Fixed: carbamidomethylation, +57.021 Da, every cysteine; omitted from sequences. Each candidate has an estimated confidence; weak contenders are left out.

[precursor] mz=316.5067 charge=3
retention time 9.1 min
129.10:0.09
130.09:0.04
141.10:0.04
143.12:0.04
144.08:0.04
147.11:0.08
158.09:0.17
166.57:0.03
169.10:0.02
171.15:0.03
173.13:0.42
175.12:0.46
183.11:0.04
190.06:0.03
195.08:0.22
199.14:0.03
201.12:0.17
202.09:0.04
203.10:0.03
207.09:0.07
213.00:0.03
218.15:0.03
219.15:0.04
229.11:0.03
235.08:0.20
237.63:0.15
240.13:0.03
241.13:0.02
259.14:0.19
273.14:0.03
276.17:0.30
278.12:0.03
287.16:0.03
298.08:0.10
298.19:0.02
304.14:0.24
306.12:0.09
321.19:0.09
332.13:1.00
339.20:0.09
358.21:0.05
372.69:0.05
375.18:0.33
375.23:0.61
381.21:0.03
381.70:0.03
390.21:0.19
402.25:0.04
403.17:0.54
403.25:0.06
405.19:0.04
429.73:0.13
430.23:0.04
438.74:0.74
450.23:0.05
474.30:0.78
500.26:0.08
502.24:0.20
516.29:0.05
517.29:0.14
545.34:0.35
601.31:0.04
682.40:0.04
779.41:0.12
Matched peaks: 175.12 = y1, 276.17 = y2, 375.23 = y3, 474.30 = y4, 545.34 = y5, 682.40 = y6, 779.41 = y7, 390.21 = y7 2+, 438.74 = y8 2+, 169.10 = b2, 403.17 = b4, 202.09 = b4 2+, 158.09 = y1-NH3, 259.14 = y2-NH3, 358.21 = y3-NH3, 381.21 = y7-H2O 2+, 381.70 = y7-NH3 2+, 429.73 = y8-H2O 2+, 430.23 = y8-NH3 2+, 141.10 = a2, 375.18 = a4, 171.15 = int. VV-CO, 173.13 = int. VT-CO, 183.11 = int. VT-H2O, 195.08 = int. PN(-17.03), 199.14 = int. VV, 201.12 = int. VT, 207.09 = int. N(-17.03)H-CO, 235.08 = int. N(-17.03)H, 306.12 = int. N(-17.03)HA, 332.13 = int. PN(-17.03)H, 405.19 = int. N(-17.03)HAV, 502.24 = int. PN(-17.03)HAV, 601.31 = int. PN(-17.03)HAVV
ID: APN(-17.03)HAVVTR (fairly confident)
PTMs: ammonia loss on N3; Chemical formula: C41H66N14O12; Mass error: -0.2 ppm; Cleavages seen: 8 of 8; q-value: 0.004; Protein's organism: Homo sapiens; Measured neutral mass: 946.498 Da; Residues whose order the peaks leave open: none

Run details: The material is from Homo sapiens. Recorded for this sample: material: serum; clinical group: HLA-conferred type 1 diabetes risk; time: time of delivery. The digesting enzyme was trypsin. Tandem mass spectra were obtained on Q Exactive HF by means of HCD fragmentation.